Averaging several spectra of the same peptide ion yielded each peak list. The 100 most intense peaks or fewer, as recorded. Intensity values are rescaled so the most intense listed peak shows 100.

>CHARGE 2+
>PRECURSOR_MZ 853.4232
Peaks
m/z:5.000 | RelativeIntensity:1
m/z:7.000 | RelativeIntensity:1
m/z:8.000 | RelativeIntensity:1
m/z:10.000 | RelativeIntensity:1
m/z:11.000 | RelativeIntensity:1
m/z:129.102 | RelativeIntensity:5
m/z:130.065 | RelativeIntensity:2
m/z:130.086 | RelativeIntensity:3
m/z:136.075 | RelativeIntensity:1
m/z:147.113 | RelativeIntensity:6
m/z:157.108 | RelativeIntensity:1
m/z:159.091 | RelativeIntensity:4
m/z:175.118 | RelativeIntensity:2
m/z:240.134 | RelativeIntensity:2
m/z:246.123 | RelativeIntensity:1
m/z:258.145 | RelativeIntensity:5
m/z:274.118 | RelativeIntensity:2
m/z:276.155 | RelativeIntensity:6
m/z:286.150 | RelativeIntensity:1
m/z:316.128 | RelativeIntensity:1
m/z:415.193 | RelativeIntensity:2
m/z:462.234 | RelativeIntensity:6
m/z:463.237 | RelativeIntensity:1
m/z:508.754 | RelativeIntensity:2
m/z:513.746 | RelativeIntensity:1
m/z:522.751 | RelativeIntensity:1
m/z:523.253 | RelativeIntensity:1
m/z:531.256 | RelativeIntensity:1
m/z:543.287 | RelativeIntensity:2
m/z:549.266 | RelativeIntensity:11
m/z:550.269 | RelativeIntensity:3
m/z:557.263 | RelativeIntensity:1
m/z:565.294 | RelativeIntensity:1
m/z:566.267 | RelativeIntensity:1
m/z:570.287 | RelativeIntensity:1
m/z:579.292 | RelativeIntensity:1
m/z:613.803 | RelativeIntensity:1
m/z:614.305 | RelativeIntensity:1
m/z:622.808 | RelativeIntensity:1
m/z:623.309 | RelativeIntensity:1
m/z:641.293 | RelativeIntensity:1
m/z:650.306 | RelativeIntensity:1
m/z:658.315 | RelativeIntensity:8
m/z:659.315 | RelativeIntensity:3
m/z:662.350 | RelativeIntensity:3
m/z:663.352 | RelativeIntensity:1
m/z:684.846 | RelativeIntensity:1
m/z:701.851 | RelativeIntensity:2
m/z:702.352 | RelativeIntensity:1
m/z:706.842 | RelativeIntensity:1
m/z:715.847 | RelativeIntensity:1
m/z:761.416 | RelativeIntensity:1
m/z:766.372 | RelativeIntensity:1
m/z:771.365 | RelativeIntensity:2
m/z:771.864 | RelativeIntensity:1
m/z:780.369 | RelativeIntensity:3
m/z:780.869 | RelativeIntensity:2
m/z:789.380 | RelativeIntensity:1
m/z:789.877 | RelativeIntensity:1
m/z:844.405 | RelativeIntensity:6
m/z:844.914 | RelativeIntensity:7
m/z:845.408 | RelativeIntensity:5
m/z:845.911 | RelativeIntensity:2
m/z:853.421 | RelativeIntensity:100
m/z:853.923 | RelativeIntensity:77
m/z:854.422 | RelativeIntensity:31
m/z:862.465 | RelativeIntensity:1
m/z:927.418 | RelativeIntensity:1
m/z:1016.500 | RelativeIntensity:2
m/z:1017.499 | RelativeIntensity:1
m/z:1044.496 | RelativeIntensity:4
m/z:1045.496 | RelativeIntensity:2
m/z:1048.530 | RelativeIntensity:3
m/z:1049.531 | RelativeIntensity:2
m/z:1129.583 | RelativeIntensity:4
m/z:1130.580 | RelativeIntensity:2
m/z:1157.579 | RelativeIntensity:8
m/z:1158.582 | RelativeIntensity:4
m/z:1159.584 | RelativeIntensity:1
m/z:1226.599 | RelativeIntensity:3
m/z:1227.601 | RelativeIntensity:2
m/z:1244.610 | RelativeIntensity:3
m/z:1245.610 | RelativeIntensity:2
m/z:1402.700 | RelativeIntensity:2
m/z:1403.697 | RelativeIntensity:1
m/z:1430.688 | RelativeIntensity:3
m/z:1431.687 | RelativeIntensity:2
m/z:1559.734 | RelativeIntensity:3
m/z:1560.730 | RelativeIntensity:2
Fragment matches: 147.11 -> y1 +K, 276.16 -> y2 +E, 462.23 -> y3 +W, 549.27 -> y4 +S, 662.35 -> y5 +I, 761.42 -> y6 +V, 862.47 -> y7 +T, 1048.53 -> y9 +GE, 286.15 -> b2 +RE, 415.19 -> b3 +E, 543.29 -> b4 +K, 658.32 -> b5 +D, 1044.50 -> b9, 522.75 -> b9²⁺, 1157.58 -> b10 +I, 579.29 -> b10²⁺, 1244.61 -> b11 +S, 622.81 -> b11²⁺, 1430.69 -> b12 +W, 715.85 -> b12²⁺, 1559.73 -> b13 +E, 780.37 -> b13²⁺, 129.10 -> y1-H2O, 130.09 -> y1-NH3, 258.15 -> y2-H2O, 531.26 -> y4-H2O, 701.85 -> y12-H2O²⁺, 766.37 -> y13-H2O²⁺, 641.29 -> b5-NH3, 927.42 -> b8-H2O, 513.75 -> b9-H2O²⁺, 570.29 -> b10-H2O²⁺, 1226.60 -> b11-H2O, 613.80 -> b11-H2O²⁺, 706.84 -> b12-H2O²⁺, 771.37 -> b13-H2O²⁺, 1016.50 -> a9, 1129.58 -> a10, 1402.70 -> a12, 844.91 -> precursor-NH3²⁺, 853.42 -> precursor²⁺, 246.12 -> int. SW-CO, 274.12 -> int. SW, 316.13 -> int. WE, 159.09 -> imm W, 463.24 -> y3 13C, 523.25 -> b9²⁺ 13C, 550.27 -> y4 13C, 614.31 -> b11-H2O²⁺ 13C, 623.31 -> b11²⁺ 13C, 659.32 -> b5 13C, 663.35 -> y5 13C, 702.35 -> y12-H2O²⁺ 13C, 771.86 -> b13-H2O²⁺ 13C, 780.87 -> b13²⁺ 13C, 845.41 -> precursor-NH3²⁺ 13C, 845.91 -> precursor-NH3²⁺ 13C2, 853.92 -> precursor²⁺ 13C, 854.42 -> precursor²⁺ 13C2, 1017.50 -> a9 13C, 1045.50 -> b9 13C, 1049.53 -> y9 13C, 1130.58 -> a10 13C, 1158.58 -> b10 13C, 1159.58 -> b10 13C2, 1227.60 -> b11-H2O 13C, 1245.61 -> b11 13C, 1403.70 -> a12 13C, 1431.69 -> b12 13C, 1560.73 -> b13 13C
Leading candidate: REEKDGETVISWEK
How sure: 99%
Modifications: none; Monoisotopic mass: 1704.8319 Da; Intensity explained: 95%; Species: Escherichia coli; Stretches of unproven order: R1-E2, G6-E7

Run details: The sample material stems from Escherichia coli. Fragmentation was done with HCD.